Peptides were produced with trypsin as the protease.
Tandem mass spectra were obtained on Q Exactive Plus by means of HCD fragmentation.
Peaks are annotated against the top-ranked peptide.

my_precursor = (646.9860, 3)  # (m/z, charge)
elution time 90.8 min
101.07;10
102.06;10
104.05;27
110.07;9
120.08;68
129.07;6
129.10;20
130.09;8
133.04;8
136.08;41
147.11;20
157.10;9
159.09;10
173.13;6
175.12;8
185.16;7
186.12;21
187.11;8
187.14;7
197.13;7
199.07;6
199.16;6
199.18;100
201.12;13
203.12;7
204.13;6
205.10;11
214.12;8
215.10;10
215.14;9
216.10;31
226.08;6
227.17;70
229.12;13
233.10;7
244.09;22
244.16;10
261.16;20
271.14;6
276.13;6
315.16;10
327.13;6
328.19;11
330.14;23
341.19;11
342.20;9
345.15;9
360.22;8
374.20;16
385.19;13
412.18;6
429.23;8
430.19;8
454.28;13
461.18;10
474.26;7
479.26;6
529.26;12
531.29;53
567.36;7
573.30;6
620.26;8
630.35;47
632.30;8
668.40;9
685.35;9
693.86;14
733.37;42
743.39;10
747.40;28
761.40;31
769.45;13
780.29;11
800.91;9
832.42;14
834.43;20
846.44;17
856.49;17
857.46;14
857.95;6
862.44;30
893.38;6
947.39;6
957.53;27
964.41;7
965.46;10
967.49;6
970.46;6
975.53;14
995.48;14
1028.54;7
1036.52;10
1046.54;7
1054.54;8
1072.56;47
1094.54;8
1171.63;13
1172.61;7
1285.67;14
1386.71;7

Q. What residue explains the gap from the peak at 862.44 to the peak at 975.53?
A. The distance between the peaks is 113.09, which fits the residue mass of leucine or isoleucine (L/I), 113.08.

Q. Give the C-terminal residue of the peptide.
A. Lysine, K.

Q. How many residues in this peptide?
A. Peptide length = 18 residues.

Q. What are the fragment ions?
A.
147.11  y1 +K
204.13  y2 +G
261.16  y3 +G
360.22  y4 +V
474.26  y5 +N
531.29  y6 +G
630.35  y7 +V
761.40  y8 +M
862.44  y9 +T
975.53  y10 +L
244.09  b2 +NE
620.26  b5 +TFQ
780.29  b6 +C(+57.02)
893.38  b7 +L
964.41  b8 +A
129.10  y1-H2O
130.09  y1-NH3
186.12  y2-H2O
187.11  y2-NH3
479.26  y10-H2O++
1028.54  y11-H2O
226.08  b2-H2O
327.13  b3-H2O
947.39  b8-NH3
216.10  a2
214.12  internal-VGG
271.14  internal-VGN
101.07  imm Q
102.06  imm E
104.05  imm M
120.08  imm F
133.04  imm C(cam)

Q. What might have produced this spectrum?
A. {"NETFQC(+57.02)LALTMVGNVGGK": "99%"}
Probable second peptide in the scan: ILIDVTNVDTSTTILGHK, 3+, precursor 647.36. Ions: b2 227.17, y3 341.19, y5 567.36, y6 668.40, y7 769.45, y8 856.49, y9 957.53, y10 1072.56, y11 1171.63, y12 1285.67, y13 1386.71